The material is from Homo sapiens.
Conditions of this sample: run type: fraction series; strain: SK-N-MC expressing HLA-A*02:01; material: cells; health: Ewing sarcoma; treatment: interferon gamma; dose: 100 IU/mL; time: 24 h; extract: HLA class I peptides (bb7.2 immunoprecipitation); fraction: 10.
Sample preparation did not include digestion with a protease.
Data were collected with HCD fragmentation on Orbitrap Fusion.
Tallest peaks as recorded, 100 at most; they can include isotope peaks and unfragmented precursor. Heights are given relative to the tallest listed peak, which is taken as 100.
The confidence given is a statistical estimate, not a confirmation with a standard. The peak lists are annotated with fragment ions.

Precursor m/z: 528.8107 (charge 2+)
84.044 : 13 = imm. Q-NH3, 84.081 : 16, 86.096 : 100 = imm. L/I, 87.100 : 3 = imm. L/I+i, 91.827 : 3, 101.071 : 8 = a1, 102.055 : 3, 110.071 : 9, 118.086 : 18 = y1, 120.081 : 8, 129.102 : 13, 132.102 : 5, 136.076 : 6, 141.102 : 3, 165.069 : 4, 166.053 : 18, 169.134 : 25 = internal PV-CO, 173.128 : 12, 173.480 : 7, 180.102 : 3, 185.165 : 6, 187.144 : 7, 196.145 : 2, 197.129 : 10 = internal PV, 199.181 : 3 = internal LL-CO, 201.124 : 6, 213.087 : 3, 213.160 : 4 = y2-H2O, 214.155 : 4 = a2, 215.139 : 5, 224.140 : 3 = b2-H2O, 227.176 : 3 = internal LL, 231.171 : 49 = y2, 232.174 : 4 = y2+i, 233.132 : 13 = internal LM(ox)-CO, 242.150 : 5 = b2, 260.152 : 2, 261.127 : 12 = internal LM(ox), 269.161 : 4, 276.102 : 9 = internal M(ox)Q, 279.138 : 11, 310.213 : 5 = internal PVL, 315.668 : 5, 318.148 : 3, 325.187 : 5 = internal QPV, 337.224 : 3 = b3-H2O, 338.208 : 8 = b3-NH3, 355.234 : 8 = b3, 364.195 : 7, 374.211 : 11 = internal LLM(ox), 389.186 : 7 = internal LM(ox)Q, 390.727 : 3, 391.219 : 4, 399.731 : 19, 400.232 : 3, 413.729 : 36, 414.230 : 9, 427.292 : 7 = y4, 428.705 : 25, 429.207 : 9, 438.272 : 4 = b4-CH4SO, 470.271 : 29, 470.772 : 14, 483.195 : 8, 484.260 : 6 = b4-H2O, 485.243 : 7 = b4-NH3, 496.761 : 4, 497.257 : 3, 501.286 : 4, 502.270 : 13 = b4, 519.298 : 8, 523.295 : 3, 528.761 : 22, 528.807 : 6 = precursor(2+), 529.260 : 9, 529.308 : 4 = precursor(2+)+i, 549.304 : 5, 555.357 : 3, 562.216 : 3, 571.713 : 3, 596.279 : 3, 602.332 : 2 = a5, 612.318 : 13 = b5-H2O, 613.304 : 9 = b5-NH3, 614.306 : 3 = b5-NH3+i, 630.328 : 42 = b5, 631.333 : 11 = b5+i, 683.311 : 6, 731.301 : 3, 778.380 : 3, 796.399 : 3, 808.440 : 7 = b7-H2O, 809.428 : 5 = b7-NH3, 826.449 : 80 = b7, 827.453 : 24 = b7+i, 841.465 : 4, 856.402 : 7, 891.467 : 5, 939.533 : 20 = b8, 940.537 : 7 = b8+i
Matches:
  QLLM(ox)QPVLV, 0.99
Molecular formula: C48H85N11O13S | Calculated monoisotopic mass: 1055.6049 Da | Matched intensity: 59% | Bonds covered: 6 of 8 | Source protein: Large proline-rich protein BAG6 (BAG6, P46379) | Location: 547-555 | Measured neutral mass: 1055.607 Da